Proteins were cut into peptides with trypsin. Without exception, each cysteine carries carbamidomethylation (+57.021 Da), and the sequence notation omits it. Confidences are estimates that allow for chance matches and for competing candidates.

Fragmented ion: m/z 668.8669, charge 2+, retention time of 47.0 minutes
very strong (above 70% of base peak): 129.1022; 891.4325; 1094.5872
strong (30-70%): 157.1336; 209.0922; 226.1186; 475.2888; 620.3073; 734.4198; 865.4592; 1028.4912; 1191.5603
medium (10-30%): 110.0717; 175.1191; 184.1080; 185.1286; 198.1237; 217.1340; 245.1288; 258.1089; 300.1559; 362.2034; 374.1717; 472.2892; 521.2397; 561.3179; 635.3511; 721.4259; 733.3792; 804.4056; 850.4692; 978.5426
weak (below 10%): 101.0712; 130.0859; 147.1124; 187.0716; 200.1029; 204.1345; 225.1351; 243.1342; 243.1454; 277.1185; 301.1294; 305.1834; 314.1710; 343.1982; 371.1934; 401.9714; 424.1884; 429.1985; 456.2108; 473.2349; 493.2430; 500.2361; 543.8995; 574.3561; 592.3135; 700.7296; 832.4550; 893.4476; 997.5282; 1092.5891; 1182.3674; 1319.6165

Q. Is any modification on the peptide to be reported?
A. No.

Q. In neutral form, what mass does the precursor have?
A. The neutral mass is 1335.719 Da, from (m/z − 1.00728) × 2.

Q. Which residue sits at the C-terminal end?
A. K, that is, lysine.

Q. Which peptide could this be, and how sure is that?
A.
1) NKPFEFVIGTGK: 0.99

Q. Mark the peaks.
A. 147.1124 -> y1 +K, 204.1345 -> y2 +G, 305.1834 -> y3 +T, 362.2034 -> y4 +G, 475.2888 -> y5 +I, 574.3561 -> y6 +V, 721.4259 -> y7 +F, 850.4692 -> y8 +E, 997.5282 -> y9 +F, 1094.5872 -> y10 +P, 243.1454 -> b2 +NK, 129.1022 -> y1-H2O, 130.0859 -> y1-NH3, 832.4550 -> y8-H2O, 225.1351 -> b2-H2O, 226.1186 -> b2-NH3, 374.1717 -> internal PFE, 424.1884 -> internal FEF, 521.2397 -> internal PFEF, 620.3073 -> internal PFEFV
Likely interfering peptide: SGTNLMVYPVTR, charge 2, m/z 669.35; its peaks: 175.1191 -> y1, 472.2892 -> y4, 473.2349 -> b5, 635.3511 -> y5, 734.4198 -> y6, 865.4592 -> y7, 978.5426 -> y8, 1092.5891 -> y9